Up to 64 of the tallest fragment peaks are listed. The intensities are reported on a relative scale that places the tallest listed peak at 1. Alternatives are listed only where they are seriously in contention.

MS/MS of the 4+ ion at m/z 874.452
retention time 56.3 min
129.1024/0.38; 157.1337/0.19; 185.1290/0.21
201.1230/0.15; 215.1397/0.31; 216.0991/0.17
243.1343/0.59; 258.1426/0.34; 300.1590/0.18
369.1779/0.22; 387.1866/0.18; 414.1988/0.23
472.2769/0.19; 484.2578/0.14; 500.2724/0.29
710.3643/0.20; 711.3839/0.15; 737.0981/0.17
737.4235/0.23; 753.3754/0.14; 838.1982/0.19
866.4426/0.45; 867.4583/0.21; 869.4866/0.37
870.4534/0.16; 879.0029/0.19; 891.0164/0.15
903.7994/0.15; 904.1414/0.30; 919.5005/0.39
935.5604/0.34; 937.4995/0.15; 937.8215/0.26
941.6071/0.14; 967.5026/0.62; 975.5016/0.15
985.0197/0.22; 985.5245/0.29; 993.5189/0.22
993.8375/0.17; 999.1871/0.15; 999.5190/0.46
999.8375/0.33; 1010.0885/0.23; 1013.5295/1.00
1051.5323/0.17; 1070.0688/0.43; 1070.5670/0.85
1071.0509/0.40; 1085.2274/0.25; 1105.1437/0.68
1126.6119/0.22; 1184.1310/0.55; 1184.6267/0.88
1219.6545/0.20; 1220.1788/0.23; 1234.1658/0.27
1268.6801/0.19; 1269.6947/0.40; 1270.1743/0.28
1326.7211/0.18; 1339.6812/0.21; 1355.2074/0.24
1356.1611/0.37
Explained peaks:
710.3643	y5
866.4426	y7
967.5026	y8
484.2578	y8^2
1268.6801	y11
1339.6812	y12
919.5005	y17^2
985.0197	y18^2
1013.5295	y19^2
1070.0688	y20^2
1126.6119	y21^2
1184.1310	y22^2
1355.2074	y26^2
903.7994	y26^3
937.4995	y27^3
975.5016	y28^3
999.1871	y29^3
243.1343	b2
500.2724	b5
129.1024	y1-H2O
215.1397	a2
472.2769	a5
387.1866	internal ETGV
904.1414	y26^3 M+1
985.5245	y18^2 M+1
999.5190	y29^3 M+1
1070.5670	y20^2 M+1
1184.6267	y22^2 M+1
Best candidate: IETGVANTGDAVDIIGMGAEKLASTITGVEMFRK
Posterior probability: 90%
Modifications: none
Calculated mass: 3493.7797 Da
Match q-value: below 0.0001
From protein: Elongation factor Tu (tuf, F0RA37)
Position in protein: 232-265
Species: Cellulophaga lytica
Neutral mass: 3493.779 Da
Residues the ladder does not order: I1-E2, T3-V5, G9-V12, G18-L22, S24-I26, G28-V29, E30-K34

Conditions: Organisms in this study: Cellulophaga lytica and Pseudosulfitobacter pseudonitzschiae. The protease here was trypsin. The mass spectrometer used was Orbitrap Exploris 480, with HCD as the fragmentation method.